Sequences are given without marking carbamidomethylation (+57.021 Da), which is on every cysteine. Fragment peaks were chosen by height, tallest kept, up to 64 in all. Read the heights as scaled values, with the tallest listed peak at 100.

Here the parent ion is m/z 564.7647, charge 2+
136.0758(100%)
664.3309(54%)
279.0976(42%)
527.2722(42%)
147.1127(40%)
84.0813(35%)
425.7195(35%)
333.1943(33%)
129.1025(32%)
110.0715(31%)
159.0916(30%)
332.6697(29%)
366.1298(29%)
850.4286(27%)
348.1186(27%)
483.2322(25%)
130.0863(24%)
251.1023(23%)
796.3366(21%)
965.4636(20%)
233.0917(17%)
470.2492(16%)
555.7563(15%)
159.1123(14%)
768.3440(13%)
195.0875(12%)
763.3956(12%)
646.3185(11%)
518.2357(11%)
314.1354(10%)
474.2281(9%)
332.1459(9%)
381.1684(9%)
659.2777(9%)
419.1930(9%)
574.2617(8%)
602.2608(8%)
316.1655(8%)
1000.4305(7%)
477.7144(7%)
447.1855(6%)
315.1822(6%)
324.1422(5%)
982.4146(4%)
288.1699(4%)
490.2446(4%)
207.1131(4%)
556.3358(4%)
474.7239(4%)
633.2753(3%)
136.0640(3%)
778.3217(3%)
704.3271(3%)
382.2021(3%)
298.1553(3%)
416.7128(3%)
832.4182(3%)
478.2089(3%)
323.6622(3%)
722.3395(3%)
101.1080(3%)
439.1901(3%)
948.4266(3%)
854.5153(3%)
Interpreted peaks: 147.1127 -> y1 +K, 333.1943 -> y2 +W, 470.2492 -> y3 +H, 527.2722 -> y4 +G, 664.3309 -> y5 +H, 332.6697 -> y5++, 763.3956 -> y6 +V, 382.2021 -> y6++, 850.4286 -> y7 +S, 425.7195 -> y7++, 965.4636 -> y8 +D, 483.2322 -> y8++, 279.0976 -> b2 +YD, 366.1298 -> b3 +S, 602.2608 -> b5 +VH, 659.2777 -> b6 +G, 796.3366 -> b7 +H, 982.4146 -> b8 +W, 129.1025 -> y1-H2O, 130.0863 -> y1-NH3, 315.1822 -> y2-H2O, 316.1655 -> y2-NH3, 832.4182 -> y7-H2O, 416.7128 -> y7-H2O++, 948.4266 -> y8-NH3, 474.2281 -> y8-H2O++, 474.7239 -> y8-NH3++, 348.1186 -> b3-H2O, 447.1855 -> b4-H2O, 778.3217 -> b7-H2O, 251.1023 -> a2, 574.2617 -> a5, 768.3440 -> a7, 555.7563 -> precursor-H2O++, 195.0875 -> int HG, 332.1459 -> int HGH, 381.1684 -> int GHW, 439.1901 -> int DSVH, 84.0813 -> imm K-NH3, 101.1080 -> imm K, 110.0715 -> imm H, 136.0758 -> imm Y, 159.0916 -> imm W
Call: YDSVHGHWK - 99%
Chemical formula: C52H69N15O14
Calculated mass: 1127.5148 Da
Share of listed intensity explained: 87%
Observed mass: 1127.515 Da
Order taken from the database: none

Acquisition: The peptides result from digestion with trypsin. Which instrument? Q Exactive HF.